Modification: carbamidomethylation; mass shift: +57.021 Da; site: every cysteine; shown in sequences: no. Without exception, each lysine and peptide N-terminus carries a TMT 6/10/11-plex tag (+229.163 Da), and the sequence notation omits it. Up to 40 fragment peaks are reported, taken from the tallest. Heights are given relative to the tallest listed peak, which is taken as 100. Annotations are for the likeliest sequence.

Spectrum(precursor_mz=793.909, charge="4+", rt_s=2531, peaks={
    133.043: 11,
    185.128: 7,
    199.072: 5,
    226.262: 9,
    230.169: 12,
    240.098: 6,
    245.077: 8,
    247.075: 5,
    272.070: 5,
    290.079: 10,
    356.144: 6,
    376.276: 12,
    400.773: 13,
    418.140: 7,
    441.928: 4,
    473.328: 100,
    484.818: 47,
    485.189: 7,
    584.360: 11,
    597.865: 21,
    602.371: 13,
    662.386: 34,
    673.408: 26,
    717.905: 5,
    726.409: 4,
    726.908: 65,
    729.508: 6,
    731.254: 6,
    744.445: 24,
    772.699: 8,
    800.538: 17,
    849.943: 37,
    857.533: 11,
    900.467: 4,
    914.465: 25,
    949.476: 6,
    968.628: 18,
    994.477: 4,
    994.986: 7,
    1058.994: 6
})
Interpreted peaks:
m/z 376.276: y1
m/z 473.328: y2
m/z 602.371: y3
m/z 673.408: y4
m/z 744.445: y5
m/z 857.533: y6
m/z 729.508: b3
m/z 800.538: b4
m/z 400.773: b4^2
m/z 968.628: b6
m/z 484.818: b6^2
m/z 597.865: b8^2
m/z 662.386: b9^2
m/z 726.908: b10^2
m/z 849.943: b12^2
m/z 914.465: b13^2
m/z 994.477: b14^2
m/z 1058.994: b15^2
m/z 584.360: y3-18
m/z 717.905: b10-18^2
m/z 185.128: AL internal
m/z 245.077: DE internal
m/z 247.075: MD internal
m/z 272.070: EC-18 internal
m/z 290.079: EC internal
m/z 356.144: PEE internal
m/z 418.140: CEQ internal
m/z 485.189: PEEE internal
m/z 731.254: PEEEMD internal
m/z 133.043: Imm-C(cam)
m/z 230.169: tag ion
m/z 994.986: b14^2+i
Top candidate: KAAAPAPEEEMDECEQALAAEPK
Confidence in the match: 0.99
Next best: none in contention
Mods: only the fixed ones
Monoisotopic mass: 3171.6037 Da
Intensity explained: 93%
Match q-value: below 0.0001
Precursor neutral mass: 3171.607 Da

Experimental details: This sample is of Homo sapiens origin. Conditions of this sample: strain: SaOS-2; material: osteosarcoma cells; tmt mix: MST4 overexpression and empty vector control, three replicates each. The enzyme used for digestion was trypsin. For these measurements the instrument was Orbitrap Fusion and fragmentation was done by HCD.